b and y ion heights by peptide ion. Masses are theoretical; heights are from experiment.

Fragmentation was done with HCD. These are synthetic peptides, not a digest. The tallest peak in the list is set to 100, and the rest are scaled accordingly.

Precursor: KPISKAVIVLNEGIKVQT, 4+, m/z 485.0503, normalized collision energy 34
(120.066) 100 y1
(226.155) 12 b2
(248.124) 8 y2
(339.239) 24 b3
(347.193) 4 y3
(362.739) 14 b7(2+)
(419.281) 47 b8(2+)
(426.271) 16 b4
(468.816) 76 b9(2+)
(475.287) 37 y4
(525.358) 22 b10(2+)
(564.026) 4 b16(3+)
(571.349) 6 y16(3+)
(582.379) 20 b11(2+)
(588.372) 16 y5
(625.403) 14 b6
(645.393) 31 y6
(646.900) 6 b12(2+)
(675.411) 12 b13(2+)
(724.472) 39 b7
(731.953) 4 b14(2+)
(774.436) 6 y7
(837.556) 29 b8
(936.624) 20 b9
(1049.708) 4 b10

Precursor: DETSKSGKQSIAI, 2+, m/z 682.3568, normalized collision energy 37
(132.102) 17 y1
(203.139) 31 y2
(245.077) 100 b2
(316.223) 1 y3
(346.124) 22 b3
(433.157) 5 b4
(466.282) 2 y9(2+)
(481.233) 5 b9(2+)
(524.749) 11 b10(2+)
(561.251) 3 b5
(581.291) 4 b11(2+)
(616.810) 2 b12(2+)
(648.284) 9 b6
(659.409) 2 y6
(705.305) 5 b7
(716.430) 3 y7
(803.462) 8 y8
(833.400) 8 b8
(931.557) 5 y9
(961.458) 4 b9
(1018.589) 5 y10
(1048.491) 6 b10
(1119.637) 2 y11
(1161.575) 2 b11
(1232.612) 1 b12

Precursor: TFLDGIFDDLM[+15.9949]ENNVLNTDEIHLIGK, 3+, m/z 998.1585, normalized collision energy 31
(147.113) 5 y1
(204.134) 31 y2
(249.123) 100 b2
(317.218) 22 y3
(362.207) 11 b3
(430.302) 17 y4
(477.234) 5 b4
(534.256) 11 b5
(567.361) 37 y5
(570.306) 3 y10(2+)
(647.340) 12 b6
(680.445) 9 y6
(809.488) 10 y7
(924.515) 14 y8
(1025.563) 17 y9
(1139.605) 46 y10
(1173.568) 12 y20(2+)
(1252.690) 56 y11
(1258.620) 3 y22(2+)
(1351.758) 5 y12
(1465.801) 3 y13
(1579.844) 5 y14
(1708.886) 3 y15

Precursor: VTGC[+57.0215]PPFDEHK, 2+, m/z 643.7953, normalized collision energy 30
(147.113) 12 y1
(201.123) 17 b2
(258.145) 2 b3
(284.172) 4 y2
(413.214) 2 y3
(418.175) 10 b4
(435.211) 25 y7(2+)
(515.228) 5 b5
(528.241) 1 y4
(543.737) 2 y9(2+)
(594.261) 6 y10(2+)
(759.349) 1 b7
(772.362) 15 y6
(869.415) 100 y7
(874.376) 2 b8
(1029.446) 4 y8
(1086.467) 21 y9
(1187.515) 5 y10

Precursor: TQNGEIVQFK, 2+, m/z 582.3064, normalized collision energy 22
(147.113) 5 y1
(230.114) 100 b2
(294.181) 12 y2
(344.156) 9 b3
(401.178) 3 b4
(422.240) 14 y3
(467.753) 2 y8(2+)
(521.308) 15 y4
(530.221) 6 b5
(531.783) 10 y9(2+)
(634.392) 13 y5
(643.305) 4 b6
(742.373) 4 b7
(763.435) 5 y6
(820.456) 23 y7
(870.432) 3 b8
(934.499) 100 y8
(1017.500) 2 b9

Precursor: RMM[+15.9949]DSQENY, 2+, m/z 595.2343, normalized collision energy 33
(182.081) 55 y1
(275.609) 6 b4(2+)
(296.124) 27 y2
(319.125) 14 b5(2+)
(435.184) 20 b3
(447.676) 14 b7(2+)
(550.211) 76 b4
(637.243) 63 b5
(765.302) 100 b6
(894.344) 77 b7
(1008.387) 23 b8

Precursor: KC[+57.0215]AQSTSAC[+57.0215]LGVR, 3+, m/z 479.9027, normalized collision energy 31
(175.119) 19 y1
(222.650) 3 y4(2+)
(244.618) 5 b4(2+)
(274.187) 6 y2
(288.134) 3 b5(2+)
(289.133) 3 b2
(302.665) 17 y5(2+)
(331.209) 91 y3
(338.184) 4 y6(2+)
(360.170) 6 b3
(444.293) 78 y4
(488.229) 16 b4
(575.261) 12 b5
(604.324) 100 y5
(675.361) 56 y6
(762.393) 76 y7
(834.377) 11 b8
(863.440) 5 y8
(994.408) 6 b9

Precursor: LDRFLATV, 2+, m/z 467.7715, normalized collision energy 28
(118.086) 30 y1
(219.134) 50 y2
(229.118) 4 b2
(290.171) 2 y3
(323.190) 2 b5(2+)
(358.708) 2 b6(2+)
(385.219) 6 b3
(409.232) 7 b7(2+)
(532.288) 8 b4
(645.372) 39 b5
(706.425) 3 y6
(716.409) 100 b6
(817.457) 50 b7
(821.452) 6 y7

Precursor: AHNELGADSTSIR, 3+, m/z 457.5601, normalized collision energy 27
(175.119) 21 y1
(209.103) 36 b2
(226.598) 4 b4(2+)
(238.645) 4 y4(2+)
(282.161) 4 y5(2+)
(283.140) 2 b5(2+)
(288.203) 17 y2
(311.651) 7 b6(2+)
(323.146) 17 b3
(339.674) 2 y6(2+)
(347.169) 8 b7(2+)
(375.235) 91 y3
(404.683) 4 b8(2+)
(448.199) 3 b9(2+)
(452.189) 89 b4
(476.283) 78 y4
(563.315) 100 y5
(565.273) 35 b5
(622.294) 92 b6
(650.318) 2 y12(2+)
(678.342) 98 y6
(693.331) 33 b7
(749.379) 16 y7
(806.400) 29 y8
(808.358) 20 b8
(895.390) 3 b9